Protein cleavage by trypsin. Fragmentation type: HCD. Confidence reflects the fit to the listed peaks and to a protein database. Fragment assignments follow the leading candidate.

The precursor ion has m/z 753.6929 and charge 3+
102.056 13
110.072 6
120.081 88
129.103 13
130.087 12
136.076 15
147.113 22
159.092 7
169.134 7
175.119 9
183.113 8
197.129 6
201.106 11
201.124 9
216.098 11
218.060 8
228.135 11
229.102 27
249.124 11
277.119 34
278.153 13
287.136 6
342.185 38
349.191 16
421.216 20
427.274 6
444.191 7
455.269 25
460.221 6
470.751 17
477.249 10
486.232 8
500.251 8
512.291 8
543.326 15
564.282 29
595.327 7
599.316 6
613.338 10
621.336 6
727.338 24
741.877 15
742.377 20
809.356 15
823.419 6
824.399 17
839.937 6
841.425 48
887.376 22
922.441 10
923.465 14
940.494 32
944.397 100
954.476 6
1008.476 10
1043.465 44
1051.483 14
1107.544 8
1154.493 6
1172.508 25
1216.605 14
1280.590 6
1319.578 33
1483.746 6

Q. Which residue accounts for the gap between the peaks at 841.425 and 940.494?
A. For a gap of 99.069, the match is valine (V), with residue mass 99.068.

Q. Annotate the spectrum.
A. 147.113 y1 +K; 278.153 y2 +M; 349.191 y3 +A; 477.249 y4 +Q; 564.282 y5 +S; 887.376 y7 +C(cam)Y; 444.191 y7++; 944.397 y8 +G; 1043.465 y9 +V; 1172.508 y10 +E; 1319.578 y11 +F; 229.102 b2 +PM; 342.185 b3 +I; 455.269 b4 +I; 512.291 b5 +G; 613.338 b6 +T; 841.425 b8 +NN; 940.494 b9 +V; 1216.605 b11 +FE; 129.103 y1-H2O; 130.087 y1-NH3; 460.221 y4-NH3; 1154.493 y10-H2O; 595.327 b6-H2O; 823.419 b8-H2O; 824.399 b8-NH3; 923.465 b9-NH3; 201.106 a2; 427.274 a4; 216.098 TN internal; 218.060 GC(cam) internal; 249.124 FE-CO internal; 277.119 FE internal; 287.136 SQA internal; 102.056 Imm-E; 120.081 Imm-F; 136.076 Imm-Y

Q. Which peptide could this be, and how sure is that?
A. PMIIGTNNVFEVGC(cam)YSQAMK
Reliability: 0.99

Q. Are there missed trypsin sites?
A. None present.